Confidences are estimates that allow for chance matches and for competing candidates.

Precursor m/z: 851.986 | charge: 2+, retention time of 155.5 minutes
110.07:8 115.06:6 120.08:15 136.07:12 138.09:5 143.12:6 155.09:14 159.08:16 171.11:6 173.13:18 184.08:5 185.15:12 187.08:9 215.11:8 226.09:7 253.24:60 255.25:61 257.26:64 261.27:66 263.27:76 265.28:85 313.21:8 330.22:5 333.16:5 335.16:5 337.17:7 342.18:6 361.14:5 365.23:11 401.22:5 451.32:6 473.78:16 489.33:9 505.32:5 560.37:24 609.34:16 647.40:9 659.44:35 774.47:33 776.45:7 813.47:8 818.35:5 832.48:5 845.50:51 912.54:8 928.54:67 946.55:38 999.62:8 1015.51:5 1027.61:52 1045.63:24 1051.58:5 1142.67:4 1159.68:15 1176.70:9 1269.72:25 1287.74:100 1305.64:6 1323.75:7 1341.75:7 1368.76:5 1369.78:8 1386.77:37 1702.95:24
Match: (+304.21)-LAAVDATVNQVLAN
Assignment confidence: secure
PTMs: a TMTpro tag on the N-terminus
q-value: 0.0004
Termini: one end was not made by the enzyme
Marked peaks: 143.12 = internal-AV-CO, 171.11 = internal-AV, 342.18 = internal-VNQ, 489.33 = b2, 560.37 = b3, 659.44 = b4, 774.47 = b5, 845.50 = b6, 928.54 = b7-H2O, 946.55 = b7, 1027.61 = b8-H2O, 1045.63 = b8, 1159.68 = b9, 1269.72 = b10-H2O, 1287.74 = b10, 1368.76 = b11-H2O, 1369.78 = b11-NH3, 1386.77 = b11

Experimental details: The sample was obtained from Cricetulus griseus. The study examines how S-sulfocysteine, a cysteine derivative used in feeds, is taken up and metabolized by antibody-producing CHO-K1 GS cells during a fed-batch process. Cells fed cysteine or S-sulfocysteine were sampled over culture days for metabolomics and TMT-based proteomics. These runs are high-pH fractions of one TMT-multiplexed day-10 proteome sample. The proteins had been digested by trypsin. Acquisition instrument: timsTOF Pro.